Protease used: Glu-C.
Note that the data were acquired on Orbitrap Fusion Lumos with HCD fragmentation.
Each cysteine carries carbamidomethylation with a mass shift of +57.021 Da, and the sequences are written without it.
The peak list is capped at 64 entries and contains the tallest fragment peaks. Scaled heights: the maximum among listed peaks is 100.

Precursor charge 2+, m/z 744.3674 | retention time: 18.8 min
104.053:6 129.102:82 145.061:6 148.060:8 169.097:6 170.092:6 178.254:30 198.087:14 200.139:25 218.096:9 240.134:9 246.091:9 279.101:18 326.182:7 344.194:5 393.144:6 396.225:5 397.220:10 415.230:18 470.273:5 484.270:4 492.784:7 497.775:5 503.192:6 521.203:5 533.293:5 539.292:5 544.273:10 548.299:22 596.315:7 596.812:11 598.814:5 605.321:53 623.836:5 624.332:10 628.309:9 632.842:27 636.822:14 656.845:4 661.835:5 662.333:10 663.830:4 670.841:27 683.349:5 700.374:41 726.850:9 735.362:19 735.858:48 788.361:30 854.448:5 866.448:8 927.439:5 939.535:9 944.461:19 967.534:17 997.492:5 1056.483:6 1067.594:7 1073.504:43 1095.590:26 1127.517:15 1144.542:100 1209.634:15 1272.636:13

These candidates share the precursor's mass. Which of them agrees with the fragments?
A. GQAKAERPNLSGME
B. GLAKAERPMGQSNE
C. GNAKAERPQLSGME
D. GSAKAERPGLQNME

It is D, GSAKAERPGLQNME.

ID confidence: 99%
Ion assignments: 104.053 (imm. M), 145.061 (b2), 148.060 (y1), 198.087 (b3-H2O), 200.139 (AK internal), 218.096 (NM-CO internal), 246.091 (NM internal), 279.101 (y2), 326.182 (b4-H2O), 344.194 (b4), 393.144 (y3), 396.225 (PGLQ internal), 397.220 (b5-H2O), 415.230 (b5), 484.270 (b10++), 503.192 (y4-H2O), 521.203 (y4), 539.292 (b11-H2O++), 544.273 (b6), 548.299 (b11++), 596.315 (b12-H2O++), 596.812 (b12-NH3++), 605.321 (b12++), 628.309 (y11-NH3++), 636.822 (y11++), 661.835 (b13-H2O++), 662.333 (b13-NH3++), 663.830 (y12-NH3++), 670.841 (b13++), 683.349 (b7-NH3), 700.374 (b7), 735.362 (parent-H2O++), 735.858 (parent-NH3++), 788.361 (y7), 854.448 (b9), 927.439 (y8-NH3), 939.535 (a10), 944.461 (y8), 967.534 (b10), 1056.483 (y9-NH3), 1067.594 (a11), 1073.504 (y9), 1095.590 (b11), 1127.517 (y10-NH3), 1144.542 (y10), 1209.634 (b12), 1272.636 (y11)